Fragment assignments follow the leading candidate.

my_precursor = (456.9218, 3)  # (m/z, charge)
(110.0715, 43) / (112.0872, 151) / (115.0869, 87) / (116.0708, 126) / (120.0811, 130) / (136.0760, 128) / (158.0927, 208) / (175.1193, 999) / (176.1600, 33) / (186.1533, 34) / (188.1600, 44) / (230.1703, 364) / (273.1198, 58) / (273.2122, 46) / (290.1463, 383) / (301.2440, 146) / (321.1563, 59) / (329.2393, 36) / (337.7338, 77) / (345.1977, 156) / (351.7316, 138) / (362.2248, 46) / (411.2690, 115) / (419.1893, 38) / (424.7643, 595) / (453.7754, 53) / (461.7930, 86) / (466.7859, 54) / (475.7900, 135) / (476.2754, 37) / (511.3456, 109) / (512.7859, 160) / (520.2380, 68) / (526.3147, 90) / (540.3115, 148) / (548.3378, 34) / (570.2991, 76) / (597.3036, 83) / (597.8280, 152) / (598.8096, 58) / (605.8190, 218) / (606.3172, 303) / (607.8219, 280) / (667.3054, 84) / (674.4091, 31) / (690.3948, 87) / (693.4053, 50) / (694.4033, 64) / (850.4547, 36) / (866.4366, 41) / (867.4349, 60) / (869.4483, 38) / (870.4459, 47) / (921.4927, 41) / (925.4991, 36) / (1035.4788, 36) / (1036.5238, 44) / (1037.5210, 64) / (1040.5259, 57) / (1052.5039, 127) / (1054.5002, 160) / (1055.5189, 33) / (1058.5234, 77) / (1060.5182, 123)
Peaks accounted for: 175.1193 = y1 | 290.1463 = y2 | 419.1893 = y3 | 520.2380 = y4 | 667.3054 = y5 | 512.7859 = y6²⁺ | 345.1977 = b1 | 351.7316 = b2²⁺ | 475.7900 = b4²⁺ | 540.3115 = b5²⁺ | 597.8280 = b6²⁺ | 158.0927 = y1-NH3 | 273.1198 = y2-NH3 | 466.7859 = b4-H2O²⁺ | 112.0872 = imm. R-NH3 | 120.0811 = imm. F | 230.1703 = whole tag
Possible peptides:
1. (+229.16)-DK(+229.16)FTEDR (prob. 0.99)
Formula: C54[13C]8H99N13[15N]2O19
Share of listed intensity explained: 44%
Cleavages seen: 6 of 6
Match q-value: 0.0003
Species: Drosophila melanogaster
Measured neutral mass: 1367.744 Da

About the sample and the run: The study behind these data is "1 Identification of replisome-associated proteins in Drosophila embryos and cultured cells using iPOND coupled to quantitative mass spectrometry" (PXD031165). Biological source: Drosophila melanogaster. Experimental condition: extract: iPOND streptavidin pull-down of EdU-labelled nascent chromatin; multiplexed conditions: EdU pulse and thymidine chase replicates. Peptides were produced with trypsin as the protease. Fragmentation was carried out by HCD.